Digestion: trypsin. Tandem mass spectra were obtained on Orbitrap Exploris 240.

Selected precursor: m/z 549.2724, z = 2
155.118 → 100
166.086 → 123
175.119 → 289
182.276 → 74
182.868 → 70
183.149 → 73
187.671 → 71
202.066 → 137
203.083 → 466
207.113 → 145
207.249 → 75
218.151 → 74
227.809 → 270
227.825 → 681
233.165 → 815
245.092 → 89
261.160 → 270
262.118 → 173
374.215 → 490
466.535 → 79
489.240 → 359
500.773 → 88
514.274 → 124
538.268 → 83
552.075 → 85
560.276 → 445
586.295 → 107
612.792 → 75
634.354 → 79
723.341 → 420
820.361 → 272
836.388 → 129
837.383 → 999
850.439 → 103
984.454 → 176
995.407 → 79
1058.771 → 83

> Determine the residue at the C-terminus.
R, arginine.

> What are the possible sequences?
LFNYADAQR
Confidence: firm, 99%

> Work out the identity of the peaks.
175.119,y1
233.165,a2
261.160,b2
262.118,int FN
374.215,y3
489.240,y4
538.268,b4
560.276,y5
723.341,y6
820.361,y7-NH3
837.383,y7
984.454,y8

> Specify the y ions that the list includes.
y1, y3, y4, y5, y6, y7 and y8.

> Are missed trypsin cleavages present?
Zero.

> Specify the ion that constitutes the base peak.
What appears at m/z 837.383 is y7, namely the last 7 residues (NYADAQR), charge 1+.